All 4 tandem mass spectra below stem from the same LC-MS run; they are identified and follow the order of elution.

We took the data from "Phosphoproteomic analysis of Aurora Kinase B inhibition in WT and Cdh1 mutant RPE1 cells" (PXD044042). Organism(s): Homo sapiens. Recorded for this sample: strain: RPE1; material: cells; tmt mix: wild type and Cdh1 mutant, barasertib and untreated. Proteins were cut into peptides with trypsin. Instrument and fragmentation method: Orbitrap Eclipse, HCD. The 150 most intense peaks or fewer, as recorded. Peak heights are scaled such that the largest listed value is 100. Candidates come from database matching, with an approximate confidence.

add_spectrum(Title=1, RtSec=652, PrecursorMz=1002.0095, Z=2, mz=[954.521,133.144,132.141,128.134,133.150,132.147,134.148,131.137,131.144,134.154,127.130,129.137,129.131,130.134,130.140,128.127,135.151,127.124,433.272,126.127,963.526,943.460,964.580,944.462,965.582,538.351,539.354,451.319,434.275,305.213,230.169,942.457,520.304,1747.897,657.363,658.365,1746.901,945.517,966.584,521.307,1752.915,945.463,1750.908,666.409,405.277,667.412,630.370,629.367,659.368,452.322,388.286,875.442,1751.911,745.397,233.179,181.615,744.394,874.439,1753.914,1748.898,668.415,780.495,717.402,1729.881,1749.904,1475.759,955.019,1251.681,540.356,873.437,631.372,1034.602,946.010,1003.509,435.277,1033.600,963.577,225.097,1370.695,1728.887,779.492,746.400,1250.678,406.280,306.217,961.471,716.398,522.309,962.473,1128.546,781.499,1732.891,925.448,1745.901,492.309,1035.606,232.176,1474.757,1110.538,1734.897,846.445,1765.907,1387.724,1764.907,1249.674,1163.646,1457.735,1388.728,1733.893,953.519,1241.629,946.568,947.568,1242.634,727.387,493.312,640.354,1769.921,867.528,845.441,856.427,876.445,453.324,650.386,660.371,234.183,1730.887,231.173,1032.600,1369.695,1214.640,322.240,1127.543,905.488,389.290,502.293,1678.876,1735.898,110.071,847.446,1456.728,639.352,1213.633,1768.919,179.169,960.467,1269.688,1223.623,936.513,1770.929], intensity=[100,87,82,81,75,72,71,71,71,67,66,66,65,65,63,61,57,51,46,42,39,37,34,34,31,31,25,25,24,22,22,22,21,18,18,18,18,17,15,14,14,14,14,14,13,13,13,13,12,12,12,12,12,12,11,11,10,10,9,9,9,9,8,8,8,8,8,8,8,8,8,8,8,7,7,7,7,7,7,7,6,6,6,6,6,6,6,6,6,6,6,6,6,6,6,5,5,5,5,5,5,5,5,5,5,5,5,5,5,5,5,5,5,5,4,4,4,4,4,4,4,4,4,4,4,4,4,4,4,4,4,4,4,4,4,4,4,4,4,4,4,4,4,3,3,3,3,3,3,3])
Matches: {"[+304.2071]-QSHSES[+79.9663]PSLQSK[+304.2071]": "good"}
Elemental formula: C69[13C]14H138N19[15N]4O31P
Mass error: +1.3 ppm
Intensity explained: 62%
Precursor neutral mass: 2002.004 Da
Residues whose order the peaks leave open: P7-S8
Fragment matches: 110.07 = H immonium, 126.13 = reporter, 127.12 = reporter, 127.13 = reporter, 128.13 = reporter, 128.13 = reporter, 129.13 = reporter, 129.14 = reporter, 130.13 = reporter, 130.14 = reporter, 131.14 = reporter, 131.14 = reporter, 132.14 = reporter, 132.15 = reporter, 133.14 = reporter, 133.15 = reporter, 134.15 = reporter, 134.15 = reporter, 135.15 = reporter, 305.21 = cleaved tag, 306.22 = cleaved tag M+1, 405.28 = a1, 406.28 = a1 M+1, 433.27 = b1, 434.28 = b1 M+1, 435.28 = b1 M+2, 451.32 = y1, 452.32 = y1 M+1, 453.32 = y1 M+2, 492.31 = a2, 502.29 = b2-H2O, 520.30 = b2, 521.31 = b2 M+1, 522.31 = b2 M+2, 538.35 = y2, 629.37 = a3, 639.35 = b3-H2O, 657.36 = b3, 666.41 = y3, 716.40 = a4, 744.39 = b4, 779.49 = y4, 845.44 = a5, 873.44 = b5, 942.46 = b6-H3PO4, 963.58 = y6, 1032.60 = y7-H3PO4

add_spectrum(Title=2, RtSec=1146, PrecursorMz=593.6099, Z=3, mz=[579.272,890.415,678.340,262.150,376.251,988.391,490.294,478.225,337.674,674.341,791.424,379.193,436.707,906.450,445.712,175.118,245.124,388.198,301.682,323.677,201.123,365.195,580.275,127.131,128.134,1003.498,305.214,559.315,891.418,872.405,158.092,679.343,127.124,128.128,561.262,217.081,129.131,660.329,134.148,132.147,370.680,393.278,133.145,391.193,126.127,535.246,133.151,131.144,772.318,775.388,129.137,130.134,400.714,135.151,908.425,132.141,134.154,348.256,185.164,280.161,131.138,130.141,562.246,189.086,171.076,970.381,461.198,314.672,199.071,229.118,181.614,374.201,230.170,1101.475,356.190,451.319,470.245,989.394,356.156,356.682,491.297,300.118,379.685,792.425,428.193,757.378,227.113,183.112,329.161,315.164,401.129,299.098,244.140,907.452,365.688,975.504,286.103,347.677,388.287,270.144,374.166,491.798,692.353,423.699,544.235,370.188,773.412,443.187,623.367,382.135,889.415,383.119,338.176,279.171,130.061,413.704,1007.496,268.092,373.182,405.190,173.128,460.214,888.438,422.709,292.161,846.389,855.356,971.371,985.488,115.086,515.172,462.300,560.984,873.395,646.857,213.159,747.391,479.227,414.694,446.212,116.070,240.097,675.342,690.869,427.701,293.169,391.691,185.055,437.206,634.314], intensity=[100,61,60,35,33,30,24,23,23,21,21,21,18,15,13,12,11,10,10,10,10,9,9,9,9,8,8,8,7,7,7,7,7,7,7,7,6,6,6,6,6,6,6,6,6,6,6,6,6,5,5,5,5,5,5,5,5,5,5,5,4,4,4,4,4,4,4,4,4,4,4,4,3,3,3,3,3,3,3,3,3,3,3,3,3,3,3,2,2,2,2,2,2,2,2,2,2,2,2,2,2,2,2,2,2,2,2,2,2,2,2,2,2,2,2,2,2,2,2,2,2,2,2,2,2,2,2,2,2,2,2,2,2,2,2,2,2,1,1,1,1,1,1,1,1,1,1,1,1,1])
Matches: {"[+304.2071]-ANS[+79.9663]DTDLVTSESR": "firm"}
Elemental formula: C62[13C]7H117N18[15N]2O32P
Mass error: +1.3 ppm
Intensity explained: 72%
Precursor neutral mass: 1777.808 Da
Residues whose order the peaks leave open: S3-D4
Fragment matches: 126.13 = reporter, 127.12 = reporter, 127.13 = reporter, 128.13 = reporter, 128.13 = reporter, 129.13 = reporter, 129.14 = reporter, 130.13 = reporter, 130.14 = reporter, 131.14 = reporter, 131.14 = reporter, 132.14 = reporter, 132.15 = reporter, 133.15 = reporter, 133.15 = reporter, 134.15 = reporter, 134.15 = reporter, 135.15 = reporter, 158.09 = y1-NH3, 171.08 = int. TS-H2O, 173.13 = int. VT-CO, 175.12 = y1, 183.11 = int. VT-H2O, 185.16 = int. LV-CO, 189.09 = int. TS, 199.07 = int. DT-H2O, 201.12 = int. VT, 213.16 = int. LV, 217.08 = int. DT, 229.12 = int. DL, 244.14 = y2-H2O, 245.12 = y2-NH3, 262.15 = y2, 305.21 = cleaved tag, 348.26 = a1, 373.18 = y3-H2O, 374.17 = y3-NH3, 376.25 = b1, 391.19 = y3, 460.21 = y4-H2O, 461.20 = y4-NH3, 462.30 = a2, 478.23 = y4, 479.23 = y4 M+1, 490.29 = b2, 491.30 = b2 M+1, 559.32 = b3-H3PO4, 561.26 = y5-H2O, 562.25 = y5-NH3, 579.27 = y5, 580.28 = y5 M+1, 660.33 = y6-H2O, 674.34 = b4-H3PO4, 675.34 = b4-H3PO4 M+1, 678.34 = y6, 679.34 = y6 M+1, 772.32 = b4, 773.41 = y7-H2O, 775.39 = b5-H3PO4, 791.42 = y7, 792.43 = y7 M+1, 855.36 = b5-H2O, 888.44 = y8-H2O, 890.42 = b6-H3PO4, 891.42 = b6-H3PO4 M+1, 906.45 = y8, 907.45 = y8 M+1, 970.38 = b6-H2O, 971.37 = b6-NH3, 988.39 = b6, 989.39 = b6 M+1, 1003.50 = b7-H3PO4, 1007.50 = y9, 1101.48 = b7

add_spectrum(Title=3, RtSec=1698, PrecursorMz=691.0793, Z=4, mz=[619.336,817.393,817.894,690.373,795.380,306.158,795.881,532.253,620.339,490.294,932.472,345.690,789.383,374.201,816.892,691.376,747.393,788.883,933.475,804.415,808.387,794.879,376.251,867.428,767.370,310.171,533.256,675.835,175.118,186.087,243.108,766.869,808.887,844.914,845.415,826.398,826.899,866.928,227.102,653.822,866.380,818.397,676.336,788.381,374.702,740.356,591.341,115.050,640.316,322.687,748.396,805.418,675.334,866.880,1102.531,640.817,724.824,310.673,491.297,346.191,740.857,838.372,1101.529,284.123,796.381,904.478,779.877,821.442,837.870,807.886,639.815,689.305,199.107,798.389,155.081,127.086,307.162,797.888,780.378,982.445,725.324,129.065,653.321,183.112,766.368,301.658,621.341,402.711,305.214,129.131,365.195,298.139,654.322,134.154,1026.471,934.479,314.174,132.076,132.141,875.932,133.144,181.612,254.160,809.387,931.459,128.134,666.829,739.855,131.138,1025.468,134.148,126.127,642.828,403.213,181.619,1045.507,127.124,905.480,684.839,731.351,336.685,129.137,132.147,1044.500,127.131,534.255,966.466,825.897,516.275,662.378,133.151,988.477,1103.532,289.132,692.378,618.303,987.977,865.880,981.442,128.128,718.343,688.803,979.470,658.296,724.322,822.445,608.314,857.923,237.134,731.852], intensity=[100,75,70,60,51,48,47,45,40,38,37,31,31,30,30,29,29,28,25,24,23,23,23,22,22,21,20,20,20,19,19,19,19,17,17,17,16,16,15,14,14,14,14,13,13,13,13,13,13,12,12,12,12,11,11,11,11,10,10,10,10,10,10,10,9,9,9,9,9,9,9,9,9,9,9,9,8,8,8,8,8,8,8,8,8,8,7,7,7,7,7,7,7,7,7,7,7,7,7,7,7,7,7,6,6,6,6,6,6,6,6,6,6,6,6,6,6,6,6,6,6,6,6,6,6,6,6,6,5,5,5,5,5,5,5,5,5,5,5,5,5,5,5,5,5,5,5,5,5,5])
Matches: {"[+304.2071]-ANEAGGQVGPEAPRPPETS[+79.9663]PEMR": "good", "[+304.2071]-ANEAGGQVGPEAPRPPET[+79.9663]SPEMR": "speculative"}
The peaks do not settle the modification site.
Elemental formula: C106[13C]7H183N32[15N]2O42PS
Mass error: +0.6 ppm
Intensity explained: 39%
Precursor neutral mass: 2760.288 Da
Residues whose order the peaks leave open: A4-G5, G9-E11, P13-S19, P20-E21
Fragment matches under the best match: 126.13 = reporter, 127.12 = reporter, 127.13 = reporter, 128.13 = reporter, 128.13 = reporter, 129.13 = reporter, 129.14 = reporter, 131.14 = reporter, 132.14 = reporter, 132.15 = reporter, 133.14 = reporter, 133.15 = reporter, 134.15 = reporter, 134.15 = reporter, 175.12 = y1, 186.09 = int. AGG, 243.11 = int. GGQ, 284.12 = int. GPE, 289.13 = y2-NH3, 298.14 = int. PEA, 305.21 = cleaved tag, 306.16 = y2, 307.16 = y2 M+1, 376.25 = b1, 490.29 = b2, 491.30 = b2 M+1, 532.25 = y4, 533.26 = y4 M+1, 534.26 = y4 M+2, 591.34 = a3, 619.34 = b3, 620.34 = b3 M+1, 621.34 = b3 M+2, 639.82 = y11-H3PO4++, 640.32 = y11-H3PO4++ M+1, 640.82 = y11-H3PO4++ M+2, 675.33 = y12-H3PO4++, 688.80 = y11++, 724.32 = y12++, 739.86 = y13-H3PO4++, 747.39 = b5, 748.40 = b5 M+1, 788.38 = y14-H3PO4++, 804.42 = b6, 805.42 = b6 M+1, 816.89 = y15-H3PO4++, 865.88 = y15++, 904.48 = a7, 905.48 = a7 M+1, 932.47 = b7, 933.48 = b7 M+1, 934.48 = b7 M+2, 1025.47 = y9-H3PO4, 1026.47 = y9-H3PO4 M+1

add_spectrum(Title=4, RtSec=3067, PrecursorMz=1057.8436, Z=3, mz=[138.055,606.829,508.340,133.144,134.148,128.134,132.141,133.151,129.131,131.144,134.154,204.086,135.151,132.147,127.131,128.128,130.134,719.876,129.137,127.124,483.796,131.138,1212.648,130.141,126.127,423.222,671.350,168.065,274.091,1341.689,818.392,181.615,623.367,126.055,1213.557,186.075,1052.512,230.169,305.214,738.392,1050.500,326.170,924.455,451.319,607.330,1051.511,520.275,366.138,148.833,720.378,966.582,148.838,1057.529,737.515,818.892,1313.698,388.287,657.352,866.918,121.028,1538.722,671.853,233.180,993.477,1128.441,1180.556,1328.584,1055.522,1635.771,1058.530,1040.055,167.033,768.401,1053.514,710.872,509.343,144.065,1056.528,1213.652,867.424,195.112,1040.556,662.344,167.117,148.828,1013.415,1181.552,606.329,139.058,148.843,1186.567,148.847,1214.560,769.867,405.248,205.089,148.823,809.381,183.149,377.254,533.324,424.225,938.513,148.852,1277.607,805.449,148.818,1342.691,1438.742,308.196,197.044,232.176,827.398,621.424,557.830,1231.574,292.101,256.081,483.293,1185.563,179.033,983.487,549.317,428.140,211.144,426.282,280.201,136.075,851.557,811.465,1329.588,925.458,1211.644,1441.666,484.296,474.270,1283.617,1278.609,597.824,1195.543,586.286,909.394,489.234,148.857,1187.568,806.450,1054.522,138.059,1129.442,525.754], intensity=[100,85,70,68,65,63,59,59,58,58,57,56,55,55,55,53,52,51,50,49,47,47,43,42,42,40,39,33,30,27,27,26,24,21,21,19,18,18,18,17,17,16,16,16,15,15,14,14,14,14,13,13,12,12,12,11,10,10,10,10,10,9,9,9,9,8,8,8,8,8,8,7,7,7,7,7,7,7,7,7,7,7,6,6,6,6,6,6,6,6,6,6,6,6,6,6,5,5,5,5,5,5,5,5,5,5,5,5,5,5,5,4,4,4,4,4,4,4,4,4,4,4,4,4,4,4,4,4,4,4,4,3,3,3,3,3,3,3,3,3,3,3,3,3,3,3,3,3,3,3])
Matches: {"[+304.2071]-K[+304.2071]NDMDEPPPLDYGS[+79.9663]GEDDGK[+304.2071]": "firm"}
Elemental formula: C114[13C]21H211N26[15N]6O50PS
Mass error: +4.8 ppm
Intensity explained: 74%
Precursor neutral mass: 3170.509 Da
Residues whose order the peaks leave open: P9-S14, G15-E16
Fragment matches: 126.13 = reporter, 127.12 = reporter, 127.13 = reporter, 128.13 = reporter, 128.13 = reporter, 129.13 = reporter, 129.14 = reporter, 130.13 = reporter, 130.14 = reporter, 131.14 = reporter, 131.14 = reporter, 132.14 = reporter, 132.15 = reporter, 133.14 = reporter, 133.15 = reporter, 134.15 = reporter, 134.15 = reporter, 135.15 = reporter, 136.08 = Y immonium, 167.12 = int. PP-CO, 183.15 = int. PL-CO, 195.11 = int. PP, 211.14 = int. PL, 305.21 = cleaved tag, 308.20 = int. PPL, 326.17 = int. PLD, 405.25 = int. PPPL, 423.22 = int. PPLD, 424.23 = int. PPLD M+1, 426.28 = b2++, 451.32 = y1, 483.80 = b3++, 484.30 = b3++ M+1, 489.23 = int. PLDY, 508.34 = y2, 509.34 = y2 M+1, 520.28 = int. PPPLD, 525.75 = y8-H3PO4++, 549.32 = b4++, 586.29 = int. PPLDY, 597.82 = b5-H2O++, 606.83 = b5++, 607.33 = b5++ M+1, 623.37 = y3, 662.34 = b6-H2O++, 671.35 = b6++, 671.85 = b6++ M+1, 710.87 = b7-H2O++, 719.88 = b7++, 720.38 = y4-H2O, 737.52 = b1, 738.39 = y4, 768.40 = b8++, 769.87 = y12-H3PO4++, 818.39 = y13-H3PO4++, 818.89 = y13-H3PO4++ M+1, 851.56 = b2, 866.92 = y14-H3PO4++, 867.42 = y14-H3PO4++ M+1, 924.46 = y6, 925.46 = y6 M+1, 966.58 = b3, 993.48 = y7-H3PO4, 1050.50 = y8-H3PO4, 1051.51 = y8-H3PO4 M+1, 1052.51 = y8-H3PO4 M+2, 1053.51 = y8-H3PO4 M+3, 1212.65 = b5, 1213.56 = y9-H3PO4, 1213.65 = b5 M+1, 1214.56 = y9-H3PO4 M+1, 1313.70 = a6, 1328.58 = y10-H3PO4, 1329.59 = y10-H3PO4 M+1, 1341.69 = b6, 1342.69 = b6 M+1, 1438.74 = b7, 1441.67 = y11-H3PO4, 1538.72 = y12-H3PO4, 1635.77 = y13-H3PO4